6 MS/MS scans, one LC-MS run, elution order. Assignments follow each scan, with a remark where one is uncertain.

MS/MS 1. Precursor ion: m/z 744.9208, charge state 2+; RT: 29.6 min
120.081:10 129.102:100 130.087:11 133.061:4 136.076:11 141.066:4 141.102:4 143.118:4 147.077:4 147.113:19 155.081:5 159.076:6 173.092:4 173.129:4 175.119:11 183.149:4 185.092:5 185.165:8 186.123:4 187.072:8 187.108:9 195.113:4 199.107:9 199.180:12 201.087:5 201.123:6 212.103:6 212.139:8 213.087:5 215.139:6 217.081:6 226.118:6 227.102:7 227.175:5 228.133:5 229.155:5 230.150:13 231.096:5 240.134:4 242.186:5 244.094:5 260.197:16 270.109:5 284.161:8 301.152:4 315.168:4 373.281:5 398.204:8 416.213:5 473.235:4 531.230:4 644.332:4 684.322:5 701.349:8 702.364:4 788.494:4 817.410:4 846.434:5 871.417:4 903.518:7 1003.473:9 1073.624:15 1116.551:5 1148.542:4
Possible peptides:
#1 ADTKGLDTSNLIIK [good, 90%]
Share of listed intensity explained: 50% | Backbone bonds with an ion: 9 of 13 | Order not fixed by the main ion series: A1-D2, T3-K4, T8-N10
Explained peaks: 129.102 (y1-H2O), 147.113 (y1), 260.197 (y2), 1073.624 (y10), 130.087 (y1-NH3), 1003.473 (b10), 701.349 (b7), 398.204 (b4-H2O), 187.072 (b2), 903.518 (y8), 159.076 (a2), 1116.551 (b11), 684.322 (b7-NH3), 373.281 (y3), 416.213 (b4), 270.109 (b3-H2O), 242.186 (y2-H2O), 473.235 (b5), 871.417 (b9-H2O), 788.494 (y7), 315.168 (internal SNL)

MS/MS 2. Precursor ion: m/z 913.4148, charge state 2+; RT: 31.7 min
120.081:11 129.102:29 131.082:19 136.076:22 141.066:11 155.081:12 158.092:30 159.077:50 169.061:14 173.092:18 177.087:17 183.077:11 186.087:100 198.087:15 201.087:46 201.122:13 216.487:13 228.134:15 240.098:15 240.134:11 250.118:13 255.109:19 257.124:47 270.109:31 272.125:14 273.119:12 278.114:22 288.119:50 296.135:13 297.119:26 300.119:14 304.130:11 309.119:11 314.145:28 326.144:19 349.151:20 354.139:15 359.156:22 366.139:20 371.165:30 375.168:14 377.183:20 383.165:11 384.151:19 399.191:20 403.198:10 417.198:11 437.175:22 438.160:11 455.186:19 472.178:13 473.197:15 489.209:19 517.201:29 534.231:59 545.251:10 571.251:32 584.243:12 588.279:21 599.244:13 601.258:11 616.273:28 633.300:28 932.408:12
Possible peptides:
#1 NAANYVSETVQGQSAEAS [good, 90%]
Share of listed intensity explained: 61% | Backbone bonds with an ion: 6 of 17 | Order not fixed by the main ion series: N1-A2, S7-E16, A17-S18
Explained peaks: 186.087 (b2), 534.231 (b5), 159.077 (y2-H2O), 288.119 (y3-H2O), 257.124 (b3), 201.087 (internal AE), 371.165 (b4), 158.092 (a2), 517.201 (b5-NH3), 616.273 (b6-NH3), 314.145 (internal QGQ), 633.300 (b6), 136.076 (Imm-Y), 359.156 (y4-H2O), 278.114 (internal NY), 349.151 (internal ANY), 377.183 (internal NYV), 255.109 (internal GQS-H2O), 173.092 (internal AE-CO), 177.087 (y2), 228.134 (internal VQ), 240.098 (b3-NH3), 354.139 (b4-NH3), 169.061 (b2-NH3), 272.125 (internal AEA), 250.118 (internal NY-CO), 201.122 (internal TV), 932.408 (b9-H2O), 273.119 (internal GQS), 183.077 (internal AE-H2O), 417.198 (internal VSET)

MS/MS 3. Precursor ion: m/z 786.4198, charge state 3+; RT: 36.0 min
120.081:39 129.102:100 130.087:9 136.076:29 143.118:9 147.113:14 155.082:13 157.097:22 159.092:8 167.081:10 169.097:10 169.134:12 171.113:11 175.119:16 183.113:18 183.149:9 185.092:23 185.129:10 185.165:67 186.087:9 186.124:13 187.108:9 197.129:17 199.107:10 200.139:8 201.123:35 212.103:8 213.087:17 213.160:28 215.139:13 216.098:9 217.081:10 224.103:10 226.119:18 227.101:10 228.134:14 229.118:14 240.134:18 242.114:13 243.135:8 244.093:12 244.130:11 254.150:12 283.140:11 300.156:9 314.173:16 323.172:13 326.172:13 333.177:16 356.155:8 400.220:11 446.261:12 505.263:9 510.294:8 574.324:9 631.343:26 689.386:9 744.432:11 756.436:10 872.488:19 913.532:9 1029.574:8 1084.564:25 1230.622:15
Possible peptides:
#1 VISSAGAIGKQFNPDGAIGQIGEK [good, 90%]
Share of listed intensity explained: 41% | Backbone bonds with an ion: 10 of 23 | Order not fixed by the main ion series: V1-I2, S3-G9, K10-N13, P14-D15, G16-A17, G22-E23
Explained peaks: 129.102 (y1-H2O), 185.165 (a2), 120.081 (Imm-F), 213.160 (b2), 631.343 (y6), 1084.564 (y11), 872.488 (y9), 333.177 (y3), 147.113 (y1), 244.093 (internal DGA), 446.261 (y4), 744.432 (y7), 756.436 (b9), 300.156 (internal IGE), 216.098 (internal SAG), 574.324 (y5), 130.087 (y1-NH3)

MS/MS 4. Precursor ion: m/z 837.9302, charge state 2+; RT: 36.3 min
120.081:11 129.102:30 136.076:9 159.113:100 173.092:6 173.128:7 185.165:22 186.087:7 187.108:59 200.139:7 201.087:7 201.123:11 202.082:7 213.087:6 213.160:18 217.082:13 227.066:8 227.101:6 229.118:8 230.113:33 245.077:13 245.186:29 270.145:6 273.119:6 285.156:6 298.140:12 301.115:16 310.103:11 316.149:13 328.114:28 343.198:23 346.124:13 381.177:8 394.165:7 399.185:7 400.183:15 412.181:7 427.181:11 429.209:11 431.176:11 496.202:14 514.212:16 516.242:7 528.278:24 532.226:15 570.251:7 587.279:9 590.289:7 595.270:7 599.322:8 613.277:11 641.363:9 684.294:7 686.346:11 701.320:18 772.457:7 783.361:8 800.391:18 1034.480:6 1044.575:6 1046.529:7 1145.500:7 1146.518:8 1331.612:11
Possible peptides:
#1 SVEDTVNSAKDGQVIL [firm, 99%]
Share of listed intensity explained: 45% | Backbone bonds with an ion: 9 of 15 | Order not fixed by the main ion series: S1-V2, N7-A9, K10-D11, G12-Q13
Explained peaks: 159.113 (a2), 187.108 (b2), 245.186 (y2), 328.114 (internal EDT-H2O), 514.212 (b5-H2O), 301.115 (internal DGQ), 400.183 (internal DGQV), 532.226 (b5), 346.124 (internal EDT), 316.149 (b3), 298.140 (b3-H2O), 1331.612 (b13), 431.176 (b4), 429.209 (internal KDGQ), 613.277 (b6-H2O), 1146.518 (b11), 772.457 (y7), 1044.575 (y10), 273.119 (internal NSA), 285.156 (internal GQV)

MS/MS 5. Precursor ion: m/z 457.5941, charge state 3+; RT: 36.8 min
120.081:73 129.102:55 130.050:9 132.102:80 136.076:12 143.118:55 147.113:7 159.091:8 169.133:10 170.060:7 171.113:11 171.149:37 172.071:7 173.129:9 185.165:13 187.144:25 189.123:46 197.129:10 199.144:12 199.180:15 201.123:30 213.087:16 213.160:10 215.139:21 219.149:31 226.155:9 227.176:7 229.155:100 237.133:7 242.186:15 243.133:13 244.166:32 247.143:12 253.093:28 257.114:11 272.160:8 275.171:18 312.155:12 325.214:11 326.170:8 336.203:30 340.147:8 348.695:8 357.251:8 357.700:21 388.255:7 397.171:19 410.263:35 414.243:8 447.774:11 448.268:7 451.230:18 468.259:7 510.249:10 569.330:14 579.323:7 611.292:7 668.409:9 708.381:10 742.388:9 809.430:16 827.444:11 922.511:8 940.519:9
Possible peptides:
#1 VVHDKFTIIEGL [firm, 99%]
Share of listed intensity explained: 31% | Backbone bonds with an ion: 8 of 11 | Order not fixed by the main ion series: F6-T7, I9-E10
Explained peaks: 132.102 (y1), 120.081 (Imm-F), 189.123 (y2), 171.149 (a2), 336.203 (b3), 451.230 (b4), 809.430 (b7-H2O), 199.144 (b2), 827.444 (b7), 171.113 (y2-H2O), 708.381 (b6-H2O), 940.519 (b8), 922.511 (b8-H2O), 579.323 (b5)

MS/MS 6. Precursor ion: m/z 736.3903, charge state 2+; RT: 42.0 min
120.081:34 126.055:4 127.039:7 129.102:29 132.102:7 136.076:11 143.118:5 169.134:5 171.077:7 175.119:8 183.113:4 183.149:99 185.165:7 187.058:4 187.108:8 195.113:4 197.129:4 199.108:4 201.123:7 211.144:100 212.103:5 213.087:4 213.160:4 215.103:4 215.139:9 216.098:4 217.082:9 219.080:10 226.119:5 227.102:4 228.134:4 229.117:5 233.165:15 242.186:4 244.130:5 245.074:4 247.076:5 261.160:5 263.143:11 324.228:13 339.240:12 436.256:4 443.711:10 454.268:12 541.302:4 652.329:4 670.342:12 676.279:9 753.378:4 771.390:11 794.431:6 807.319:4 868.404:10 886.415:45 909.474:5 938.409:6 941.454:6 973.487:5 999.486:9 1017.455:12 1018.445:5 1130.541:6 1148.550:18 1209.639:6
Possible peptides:
#1 IPIPLKDSETDML [tentative, 60%]
Explained peaks: 211.144 (b2), 183.149 (a2), 1148.550 (y10), 324.228 (b3), 454.268 (internal PLKD), 339.240 (internal PLK), 670.342 (internal PLKDSE), 263.143 (y2), 132.102 (y1), 1209.639 (b11), 938.409 (y8), 1130.541 (y10-H2O), 541.302 (internal PLKDS)

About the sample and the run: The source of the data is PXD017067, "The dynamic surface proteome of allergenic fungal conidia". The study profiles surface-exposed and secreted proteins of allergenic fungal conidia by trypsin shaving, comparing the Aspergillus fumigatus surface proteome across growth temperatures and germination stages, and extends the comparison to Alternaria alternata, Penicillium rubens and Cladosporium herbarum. Experimental condition: organism: Alternaria alternata; material: resting conidia. The enzyme used for digestion was trypsin. What were the spectra measured on? Q Exactive.